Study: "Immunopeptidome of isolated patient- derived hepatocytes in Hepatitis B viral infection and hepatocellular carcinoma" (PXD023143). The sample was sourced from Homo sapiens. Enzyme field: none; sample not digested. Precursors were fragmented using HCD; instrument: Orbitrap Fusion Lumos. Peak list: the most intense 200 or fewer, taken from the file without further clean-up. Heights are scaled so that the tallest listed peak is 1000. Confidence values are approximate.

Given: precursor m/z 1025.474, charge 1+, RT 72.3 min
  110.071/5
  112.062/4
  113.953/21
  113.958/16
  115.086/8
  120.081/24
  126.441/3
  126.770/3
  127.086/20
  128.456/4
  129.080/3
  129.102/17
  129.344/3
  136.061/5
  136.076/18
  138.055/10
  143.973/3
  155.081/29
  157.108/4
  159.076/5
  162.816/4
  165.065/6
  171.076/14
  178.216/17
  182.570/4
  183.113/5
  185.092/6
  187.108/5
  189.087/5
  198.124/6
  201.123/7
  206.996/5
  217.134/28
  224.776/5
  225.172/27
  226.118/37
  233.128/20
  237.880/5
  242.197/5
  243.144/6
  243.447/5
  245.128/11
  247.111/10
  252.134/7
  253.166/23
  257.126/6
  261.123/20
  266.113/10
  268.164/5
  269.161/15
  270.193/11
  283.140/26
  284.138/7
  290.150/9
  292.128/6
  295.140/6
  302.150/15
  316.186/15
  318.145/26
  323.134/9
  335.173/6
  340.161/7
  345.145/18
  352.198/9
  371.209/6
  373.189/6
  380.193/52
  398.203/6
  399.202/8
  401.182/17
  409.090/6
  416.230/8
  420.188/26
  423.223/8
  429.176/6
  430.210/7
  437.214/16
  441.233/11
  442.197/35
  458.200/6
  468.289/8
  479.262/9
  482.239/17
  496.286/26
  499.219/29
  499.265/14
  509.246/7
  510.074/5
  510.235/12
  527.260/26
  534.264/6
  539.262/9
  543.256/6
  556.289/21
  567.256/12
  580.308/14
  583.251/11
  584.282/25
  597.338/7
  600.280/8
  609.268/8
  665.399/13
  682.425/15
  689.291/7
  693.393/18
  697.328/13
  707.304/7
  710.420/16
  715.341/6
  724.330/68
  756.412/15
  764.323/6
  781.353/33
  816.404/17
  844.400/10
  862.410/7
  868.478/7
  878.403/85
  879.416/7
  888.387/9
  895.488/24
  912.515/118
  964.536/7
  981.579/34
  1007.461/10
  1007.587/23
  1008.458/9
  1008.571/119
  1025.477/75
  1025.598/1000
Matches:
1. FPGPQGPYY (secure)
Mods: none | Elemental formula: C51H64N10O13 | Share of listed intensity explained: 26% | Bond coverage: 8 of 8 | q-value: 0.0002 | Protein: Glutamine synthetase (GLUL, P15104) | Organism: Homo sapiens | Neutral mass: 1024.467 Da | Residues whose order the peaks leave open: none
Matched peaks: 120.081 (Imm-F) | 136.076 (Imm-Y) | 217.134 (a2) | 245.128 (b2) | 252.134 (int PGP) | 283.140 (int GPQ) | 302.150 (b3) | 318.145 (int GPY) | 340.161 (int GPQG) | 345.145 (y2) | 371.209 (a4) | 380.193 (int PGPQ) | 399.202 (b4) | 437.214 (int PGPQG) | 442.197 (y3) | 499.219 (y4) | 499.265 (a5) | 509.246 (b5-H2O) | 510.235 (b5-NH3) | 527.260 (b5) | 534.264 (int PGPQGP) | 543.256 (int PQGPY) | 556.289 (a6) | 567.256 (b6-NH3) | 584.282 (b6) | 707.304 (y6-NH3) | 724.330 (y6) | 764.323 (y7-NH3) | 781.353 (y7) | 816.404 (a8) | 844.400 (b8) | 878.403 (y8) | 1007.461 (precursor-H2O) | 1008.458 (precursor-H2O isotope) | 1025.477 (precursor)